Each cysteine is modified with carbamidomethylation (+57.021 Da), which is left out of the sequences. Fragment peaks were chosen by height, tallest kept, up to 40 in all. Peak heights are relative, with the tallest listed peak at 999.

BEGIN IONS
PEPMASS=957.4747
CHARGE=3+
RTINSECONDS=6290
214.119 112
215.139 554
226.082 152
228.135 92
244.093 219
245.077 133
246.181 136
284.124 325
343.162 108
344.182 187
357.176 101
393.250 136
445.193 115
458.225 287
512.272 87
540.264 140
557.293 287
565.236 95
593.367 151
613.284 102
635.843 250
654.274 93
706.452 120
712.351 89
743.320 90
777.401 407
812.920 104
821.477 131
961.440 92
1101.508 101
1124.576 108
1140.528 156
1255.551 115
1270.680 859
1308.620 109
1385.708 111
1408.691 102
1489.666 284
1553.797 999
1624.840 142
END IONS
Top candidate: TLENVSLDESSAAPADPSQHDISLFVK
Confidence in the match: firm
Mods: none
Chemical formula: C124H196N32O46
Monoisotopic mass: 2869.3981 Da
Precursor mass error: +1.4 ppm
Explained intensity: 80%
Taxon: Dicentrarchus labrax
Neutral mass: 2869.402 Da
Order taken from the database: T1-L2, S6-A12, P14-A15, P17-H20, S23-L24, V26-K27
Peak annotations: 214.119 -> internal NV, 215.139 -> b(2), 226.082 -> internal EN-H2O, 244.093 -> internal EN, 245.077 -> internal DE, 246.181 -> y(2), 284.124 -> internal PAD, 343.162 -> internal ENV, 344.182 -> b(3), 357.176 -> internal LEN, 393.250 -> y(3), 445.193 -> internal SLDE, 458.225 -> b(4), 540.264 -> b(5)-NH3, 557.293 -> b(5), 565.236 -> internal PSQHD, 593.367 -> y(5), 635.843 -> y(11)++, 706.452 -> y(6), 777.401 -> y(14)++, 812.920 -> y(15)++, 821.477 -> y(7), 1270.680 -> y(11), 1385.708 -> y(12), 1553.797 -> y(14), 1624.840 -> y(15)

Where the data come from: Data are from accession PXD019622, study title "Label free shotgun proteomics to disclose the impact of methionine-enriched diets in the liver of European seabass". The material is from Dicentrarchus labrax. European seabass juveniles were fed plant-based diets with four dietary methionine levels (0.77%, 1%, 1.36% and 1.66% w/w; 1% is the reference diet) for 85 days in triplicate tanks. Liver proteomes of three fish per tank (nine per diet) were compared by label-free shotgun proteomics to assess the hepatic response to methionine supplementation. Proteolysis was carried out with trypsin. Note that the instrument was Q Exactive.